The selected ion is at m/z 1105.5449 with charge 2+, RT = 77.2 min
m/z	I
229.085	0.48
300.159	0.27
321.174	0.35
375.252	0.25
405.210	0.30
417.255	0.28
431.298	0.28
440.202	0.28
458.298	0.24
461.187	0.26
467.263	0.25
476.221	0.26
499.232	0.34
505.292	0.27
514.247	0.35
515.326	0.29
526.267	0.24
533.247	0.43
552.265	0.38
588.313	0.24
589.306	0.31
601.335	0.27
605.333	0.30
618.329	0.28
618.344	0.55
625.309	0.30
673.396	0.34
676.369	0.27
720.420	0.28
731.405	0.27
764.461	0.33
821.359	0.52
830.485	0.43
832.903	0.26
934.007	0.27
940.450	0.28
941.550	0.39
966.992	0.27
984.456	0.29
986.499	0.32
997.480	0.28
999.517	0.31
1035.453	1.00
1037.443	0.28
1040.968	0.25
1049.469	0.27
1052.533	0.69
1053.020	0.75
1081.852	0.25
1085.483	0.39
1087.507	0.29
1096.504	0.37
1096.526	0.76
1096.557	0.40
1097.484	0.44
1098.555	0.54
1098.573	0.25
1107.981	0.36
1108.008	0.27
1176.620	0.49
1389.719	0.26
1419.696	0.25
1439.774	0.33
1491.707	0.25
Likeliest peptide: YNNWDKVDPAELFAGETLK
Certainty: tentative, 60%
Precursor neutral mass: 2209.075 Da
Annotation: b8 1035.453, precursor-H2O²⁺ 1096.526, y6 618.344, b6 821.359, y17²⁺ 966.992, y13 1389.719, y11²⁺ 588.313

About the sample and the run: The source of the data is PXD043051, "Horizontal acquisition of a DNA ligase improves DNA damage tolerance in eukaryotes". In terms of species, the sample is from Adineta vaga. Sample details: material: whole animal soluble protein extract. Protein digestion was performed with trypsin. MS/MS acquired on timsTOF Pro.